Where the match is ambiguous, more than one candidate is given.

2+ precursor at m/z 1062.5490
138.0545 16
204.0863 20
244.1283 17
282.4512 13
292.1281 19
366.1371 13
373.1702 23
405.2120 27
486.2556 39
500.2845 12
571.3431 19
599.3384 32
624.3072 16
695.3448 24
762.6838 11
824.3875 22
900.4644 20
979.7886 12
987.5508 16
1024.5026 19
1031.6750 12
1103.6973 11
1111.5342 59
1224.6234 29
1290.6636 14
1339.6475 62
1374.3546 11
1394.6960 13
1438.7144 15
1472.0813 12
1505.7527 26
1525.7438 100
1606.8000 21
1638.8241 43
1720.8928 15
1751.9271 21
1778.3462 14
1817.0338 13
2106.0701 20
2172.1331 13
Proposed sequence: DKEIISVDISSLEAGTQYR
Confidence in the match: 99%
Also possible: n/a
Calculated monoisotopic mass: 2123.0746 Da; Precursor error: +4.1 ppm; Share of listed intensity explained: 63%; Backbone bonds with an ion: 12 of 18; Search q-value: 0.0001; Protein match: ATP-dependent Clp protease ATP-binding subunit ClpL (clpL, Q99R88); Taxon: Staphylococcus aureus; Precursor neutral mass: 2123.083 Da; Order not fixed by the main ion series: D1-K2, S11-L12, G15-R19
Peak identities: 624.31 y5, 695.34 y6, 824.39 y7, 1024.50 y9, 1111.53 y10, 1224.62 y11, 1339.65 y12, 1438.71 y13, 1525.74 y14, 1638.82 y15, 1751.93 y16, 244.13 b2, 373.17 b3, 486.26 b4, 599.34 b5, 900.46 b8, 571.34 a5, 292.13 internal-QY

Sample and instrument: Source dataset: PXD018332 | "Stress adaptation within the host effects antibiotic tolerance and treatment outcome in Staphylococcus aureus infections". This sample is of Staphylococcus aureus origin. The study asks how host-mediated stress (acidic pH, neutrophils, murine abscesses) and antibiotic treatment promote antibiotic-tolerant persisters in Staphylococcus aureus. Proteomics of insoluble protein fractions was used to link protein aggregation with dormancy and regrowth. Recorded for this sample: extract: insoluble protein fraction, trypsin digest. Proteolysis was carried out with trypsin. Instrument: Q Exactive.